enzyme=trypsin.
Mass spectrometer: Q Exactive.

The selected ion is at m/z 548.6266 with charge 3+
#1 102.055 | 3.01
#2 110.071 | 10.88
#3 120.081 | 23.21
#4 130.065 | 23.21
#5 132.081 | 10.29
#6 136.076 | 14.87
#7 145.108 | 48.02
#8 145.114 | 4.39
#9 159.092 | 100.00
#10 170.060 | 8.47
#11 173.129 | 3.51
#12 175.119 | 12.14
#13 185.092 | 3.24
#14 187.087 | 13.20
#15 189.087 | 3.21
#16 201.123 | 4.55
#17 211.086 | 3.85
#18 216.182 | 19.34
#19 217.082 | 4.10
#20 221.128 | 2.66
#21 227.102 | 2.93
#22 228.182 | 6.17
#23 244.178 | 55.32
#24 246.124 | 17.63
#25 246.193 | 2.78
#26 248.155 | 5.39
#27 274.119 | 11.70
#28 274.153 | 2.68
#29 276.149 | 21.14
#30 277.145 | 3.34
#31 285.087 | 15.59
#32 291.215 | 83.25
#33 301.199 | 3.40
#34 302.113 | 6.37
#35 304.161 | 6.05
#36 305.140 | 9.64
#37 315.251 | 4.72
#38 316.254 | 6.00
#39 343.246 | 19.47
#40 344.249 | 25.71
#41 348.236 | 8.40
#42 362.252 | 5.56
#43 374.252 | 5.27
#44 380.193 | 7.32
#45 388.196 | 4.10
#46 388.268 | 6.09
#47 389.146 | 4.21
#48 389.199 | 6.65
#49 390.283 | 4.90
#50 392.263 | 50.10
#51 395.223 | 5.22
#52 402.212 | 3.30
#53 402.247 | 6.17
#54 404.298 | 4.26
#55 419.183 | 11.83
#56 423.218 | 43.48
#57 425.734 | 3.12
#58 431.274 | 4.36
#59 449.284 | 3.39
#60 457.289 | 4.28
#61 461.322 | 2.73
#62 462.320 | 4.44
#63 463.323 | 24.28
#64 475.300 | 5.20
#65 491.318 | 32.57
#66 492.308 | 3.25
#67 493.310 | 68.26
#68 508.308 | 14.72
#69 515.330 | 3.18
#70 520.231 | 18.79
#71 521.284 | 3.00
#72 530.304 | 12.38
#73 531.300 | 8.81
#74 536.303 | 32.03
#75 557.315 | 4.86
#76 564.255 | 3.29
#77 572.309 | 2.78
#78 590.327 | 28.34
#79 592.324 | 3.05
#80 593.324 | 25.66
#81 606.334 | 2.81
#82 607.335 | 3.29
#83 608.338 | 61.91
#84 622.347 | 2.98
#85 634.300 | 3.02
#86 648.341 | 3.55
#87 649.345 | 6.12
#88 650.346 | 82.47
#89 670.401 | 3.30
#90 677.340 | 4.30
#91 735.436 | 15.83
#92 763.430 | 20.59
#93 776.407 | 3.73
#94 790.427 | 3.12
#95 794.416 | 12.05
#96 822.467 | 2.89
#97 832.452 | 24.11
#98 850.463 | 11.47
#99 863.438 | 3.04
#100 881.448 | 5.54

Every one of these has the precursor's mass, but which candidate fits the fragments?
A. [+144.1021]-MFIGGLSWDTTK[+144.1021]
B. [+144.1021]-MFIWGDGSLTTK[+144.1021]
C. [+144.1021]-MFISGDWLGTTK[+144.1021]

Pick A, [+144.1021]-MFIGGLSWDTTK[+144.1021].

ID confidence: high
What each peak is: 120.081 (imm. F); 145.108 (cleaved tag); 159.092 (imm. W); 173.129 (internal LS-CO); 189.087 (internal DT-CO); 201.123 (internal LS); 217.082 (internal DT); 246.124 (internal SW-CO); 248.155 (a1); 274.119 (internal SW); 276.149 (b1); 291.215 (y1); 302.113 (internal WD); 374.252 (y2-H2O); 389.146 (internal SWD); 389.199 (y5-NH3^2); 392.263 (y2); 395.223 (a2); 423.218 (b2); 475.300 (y3-H2O); 493.310 (y3); 508.308 (a3); 536.303 (b3); 590.327 (y4-H2O); 593.324 (b4); 608.338 (y4); 622.347 (a5); 650.346 (b5); 735.436 (a6); 763.430 (b6); 776.407 (y5-H2O); 794.416 (y5); 822.467 (a7); 832.452 (b7-H2O); 850.463 (b7); 863.438 (y6-H2O); 881.448 (y6)